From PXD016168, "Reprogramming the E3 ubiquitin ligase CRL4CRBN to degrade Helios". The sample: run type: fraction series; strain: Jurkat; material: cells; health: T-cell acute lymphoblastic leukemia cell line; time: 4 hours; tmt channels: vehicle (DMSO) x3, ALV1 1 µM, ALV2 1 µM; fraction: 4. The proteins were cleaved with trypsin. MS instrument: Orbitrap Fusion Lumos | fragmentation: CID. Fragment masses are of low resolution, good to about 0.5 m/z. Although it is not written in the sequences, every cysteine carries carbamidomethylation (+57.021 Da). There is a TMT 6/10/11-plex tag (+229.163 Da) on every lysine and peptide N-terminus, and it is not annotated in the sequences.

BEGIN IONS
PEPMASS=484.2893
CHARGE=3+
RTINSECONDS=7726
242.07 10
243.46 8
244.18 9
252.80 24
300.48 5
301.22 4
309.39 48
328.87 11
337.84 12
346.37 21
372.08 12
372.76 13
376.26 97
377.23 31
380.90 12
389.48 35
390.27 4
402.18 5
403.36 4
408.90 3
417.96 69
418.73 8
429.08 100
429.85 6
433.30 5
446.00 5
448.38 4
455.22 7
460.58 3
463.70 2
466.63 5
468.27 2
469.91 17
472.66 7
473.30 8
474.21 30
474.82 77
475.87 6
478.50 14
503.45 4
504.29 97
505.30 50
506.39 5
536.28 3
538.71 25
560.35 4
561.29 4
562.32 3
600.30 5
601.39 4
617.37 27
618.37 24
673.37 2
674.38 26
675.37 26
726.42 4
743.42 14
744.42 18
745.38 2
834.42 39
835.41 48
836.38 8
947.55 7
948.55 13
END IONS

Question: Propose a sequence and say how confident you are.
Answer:
#1 MISLCLQK (0.99)

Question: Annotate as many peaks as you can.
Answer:
  376.26 y1
  504.29 y2
  252.80 y2++
  617.37 y3
  309.39 y3++
  389.48 y4++
  561.29 b3
  674.38 b4
  337.84 b4++
  834.42 b5
  417.96 b5++
  947.55 b6
  538.71 b7++
  328.87 b4-H2O++
  474.21 b2 or b6++
  478.50 precursor-H2O+++
  377.23 y1 M+1

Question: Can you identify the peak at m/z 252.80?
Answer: The signal at m/z 252.80 is annotated y2++: the last 2 residues (QK), charge 2+.